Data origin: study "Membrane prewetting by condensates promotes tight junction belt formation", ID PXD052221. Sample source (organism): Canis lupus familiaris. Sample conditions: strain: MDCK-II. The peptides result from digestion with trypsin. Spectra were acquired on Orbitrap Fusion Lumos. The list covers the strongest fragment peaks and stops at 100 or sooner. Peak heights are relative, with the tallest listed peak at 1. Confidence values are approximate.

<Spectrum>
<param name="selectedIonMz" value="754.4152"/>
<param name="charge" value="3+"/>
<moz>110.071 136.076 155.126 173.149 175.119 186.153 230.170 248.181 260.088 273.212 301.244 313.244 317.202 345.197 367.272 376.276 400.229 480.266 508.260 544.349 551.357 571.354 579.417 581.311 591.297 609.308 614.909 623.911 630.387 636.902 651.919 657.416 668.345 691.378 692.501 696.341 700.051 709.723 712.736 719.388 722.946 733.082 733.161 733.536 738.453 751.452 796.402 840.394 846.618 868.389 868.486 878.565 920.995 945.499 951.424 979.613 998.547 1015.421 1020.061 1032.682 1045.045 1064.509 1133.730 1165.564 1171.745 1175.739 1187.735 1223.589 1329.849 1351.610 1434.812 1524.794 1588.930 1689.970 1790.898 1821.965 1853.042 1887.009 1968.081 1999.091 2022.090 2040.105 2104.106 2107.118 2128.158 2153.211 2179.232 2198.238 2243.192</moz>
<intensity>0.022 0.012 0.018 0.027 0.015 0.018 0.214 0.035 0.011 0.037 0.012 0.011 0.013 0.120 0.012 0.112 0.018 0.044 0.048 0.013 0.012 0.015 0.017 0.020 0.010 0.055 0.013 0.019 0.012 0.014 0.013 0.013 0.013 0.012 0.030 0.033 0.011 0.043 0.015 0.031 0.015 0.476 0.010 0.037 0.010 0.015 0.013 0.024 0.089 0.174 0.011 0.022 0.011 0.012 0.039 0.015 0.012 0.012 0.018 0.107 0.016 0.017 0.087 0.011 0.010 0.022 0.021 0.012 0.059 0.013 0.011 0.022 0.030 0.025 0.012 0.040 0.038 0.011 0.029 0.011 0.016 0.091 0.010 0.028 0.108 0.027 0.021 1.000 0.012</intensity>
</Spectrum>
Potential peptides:
#1 [TMT6plex]-DYTSGDM[Oxidation]LTGELK[TMT6plex]K[TMT6plex] | 0.99
Modifications: a TMT 6/10/11-plex tag on the N-terminus, oxidation on M7, a TMT 6/10/11-plex tag on K13 and a TMT 6/10/11-plex tag on K14; Formula: C90[13C]12H168N19[15N]3O32S; Mass error: +0.4 ppm; Cleavages seen: 11 of 13; Source protein: Tryptophan--tRNA ligase, cytoplasmic (WARS1, A0A8C0MJL8); Organism: Canis lupus; Stretches of unproven order: G5-D6, G10-E11
Fragment ions: 136.08 -> immonium Y, 230.17 -> whole tag, 260.09 -> internal SGD, 317.20 -> a_1, 345.20 -> b_1, 367.27 -> y_2²⁺, 376.28 -> y_1, 480.27 -> a_2, 508.26 -> b_2, 581.31 -> a_3, 591.30 -> b_3-H2O, 609.31 -> b_3, 614.91 -> y_7-H2O²⁺, 623.91 -> y_7²⁺, 657.42 -> internal GELK[TMT6plex], 668.35 -> a_4, 696.34 -> b_4, 733.08 -> precursor-CH4SO³⁺, 733.54 -> y_2, 840.39 -> a_6, 846.62 -> y_3, 868.39 -> b_6, 868.49 -> y_12-H2O²⁺, 951.42 -> b_7-CH4SO, 1015.42 -> b_7, 1032.68 -> y_5, 1064.51 -> b_8-CH4SO, 1133.73 -> y_6, 1165.56 -> b_9-CH4SO, 1329.85 -> y_8-CH4SO, 1588.93 -> y_11-CH4SO, 1689.97 -> y_12-CH4SO, 1821.97 -> b_13-CH4SO, 1853.04 -> y_13-CH4SO